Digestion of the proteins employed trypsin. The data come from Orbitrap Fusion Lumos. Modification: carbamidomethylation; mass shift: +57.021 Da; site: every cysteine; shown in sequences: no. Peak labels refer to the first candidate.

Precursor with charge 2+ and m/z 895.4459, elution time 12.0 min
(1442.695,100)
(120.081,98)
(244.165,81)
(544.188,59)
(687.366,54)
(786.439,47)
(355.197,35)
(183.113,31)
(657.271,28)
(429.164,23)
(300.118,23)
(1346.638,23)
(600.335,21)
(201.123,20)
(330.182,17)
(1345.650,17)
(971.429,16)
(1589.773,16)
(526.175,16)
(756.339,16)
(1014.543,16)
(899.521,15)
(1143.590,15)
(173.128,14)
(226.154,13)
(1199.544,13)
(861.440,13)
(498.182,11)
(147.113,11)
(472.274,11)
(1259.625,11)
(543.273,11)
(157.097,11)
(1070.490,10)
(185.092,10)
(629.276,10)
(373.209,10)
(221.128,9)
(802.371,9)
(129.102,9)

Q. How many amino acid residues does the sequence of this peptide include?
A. 17 residues.

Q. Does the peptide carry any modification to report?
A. No, none.

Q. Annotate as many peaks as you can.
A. Imm-F (120.08) | y1-H2O (129.10) | y1 (147.11) | internal PS-CO (157.10) | a2 (173.13) | b2-H2O (183.11) | internal PS (185.09) | b2 (201.12) | y2-H2O (226.15) | y2 (244.17) | internal PSD (300.12) | b3-H2O (330.18) | y3-H2O (355.20) | y3 (373.21) | internal PSDE (429.16) | y4 (472.27) | internal PSDED (544.19) | y6 (600.34) | internal PSDEDI (657.27) | y7 (687.37) | y8 (786.44) | y9 (899.52) | y10 (1014.54) | y11 (1143.59) | y13 (1345.65) | y14 (1442.70) | y15 (1589.77)

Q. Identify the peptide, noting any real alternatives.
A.
1) VTFPSDEDIVSGAVEPK (99%)

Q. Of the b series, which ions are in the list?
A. b2.